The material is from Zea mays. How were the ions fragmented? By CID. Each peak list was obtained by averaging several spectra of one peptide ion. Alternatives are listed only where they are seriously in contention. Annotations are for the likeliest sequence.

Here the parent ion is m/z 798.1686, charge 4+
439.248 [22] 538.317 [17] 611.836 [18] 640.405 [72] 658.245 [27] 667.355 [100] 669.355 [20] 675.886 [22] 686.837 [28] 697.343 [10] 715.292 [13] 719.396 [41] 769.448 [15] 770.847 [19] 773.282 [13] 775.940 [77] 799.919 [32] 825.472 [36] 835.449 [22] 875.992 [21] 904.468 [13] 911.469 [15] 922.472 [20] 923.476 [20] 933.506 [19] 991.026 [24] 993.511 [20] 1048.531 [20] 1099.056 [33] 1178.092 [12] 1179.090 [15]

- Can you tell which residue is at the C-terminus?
  Arginine, written R.

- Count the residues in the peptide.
  A total of 30 residues.

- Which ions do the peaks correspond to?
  {"y6": 640.405, "y7 +E": 769.448, "y11(2+)": 611.836, "y12(2+) +K": 675.886, "y13(2+) +S": 719.396, "y14(2+) +I": 775.940, "y15(2+) +V": 825.472, "y16(2+) +T": 875.992, "y17(2+) +D": 933.506, "y18(2+) +D": 991.026, "y19(2+) +D": 1048.531, "y20(2+) +T": 1099.056, "y22(2+) +SA": 1178.092, "b4": 439.248, "b5 +V": 538.317, "b6 +E": 667.355, "b8 +PA": 835.449, "b9 +S": 922.472, "b10 +A": 993.511, "b9-H2O": 904.468, "b9 13C": 923.476}

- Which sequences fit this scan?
  PLLDVEPASATDDDTVISKPLDQEPLLAAR (0.99)